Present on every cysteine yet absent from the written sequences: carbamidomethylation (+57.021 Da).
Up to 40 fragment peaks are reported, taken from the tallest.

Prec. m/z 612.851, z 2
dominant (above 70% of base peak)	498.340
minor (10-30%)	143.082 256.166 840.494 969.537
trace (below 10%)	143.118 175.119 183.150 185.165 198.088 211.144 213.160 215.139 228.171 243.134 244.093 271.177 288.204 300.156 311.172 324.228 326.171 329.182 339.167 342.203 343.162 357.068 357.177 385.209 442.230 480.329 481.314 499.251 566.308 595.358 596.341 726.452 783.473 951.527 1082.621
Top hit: [Carbamyl]-VLEGGIDPILR [0.99]
Mods: carbamylation on the N-terminus; Molecular formula: C54H93N15O17; From protein: Myeloperoxidase (MPO, P05164); Residues: 538-548; Protein's organism: Homo sapiens; Measured neutral mass: 1223.687 Da; Order not shown by the fragments: I6-D7, P8-I9
Annotation: y4 498.340, y8 840.494, b1 143.082, b2 256.166, y9 969.537, internal-LE 243.134, y1 175.119, internal-LE-CO 215.139, y7 783.473, y4-NH3 481.314, b3 385.209, y10 1082.621, internal-LEG 300.156, b4 442.230, internal-LEGG 357.177, y9-H2O 951.527, internal-PI 211.144, y2-NH3 271.177, internal-EGG 244.093, y2 288.204, internal-IDP 326.171, y5-NH3 596.341, y6 726.452, a2 228.171, b5 499.251, internal-PI-CO 183.150, internal-PIL 324.228, y4-H2O 480.329, internal-GGID 343.162, y5-H2O 595.358

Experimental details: The sample was obtained from Homo sapiens. Sample conditions: clinical group: histologically normal; time: adult; material: monocytes; extract: basic reversed-phase peptide fractionation; method: basic reversed-phase fractionation, LTQ Orbitrap Elite; fraction: 26. The peptide ions were fragmented by HCD.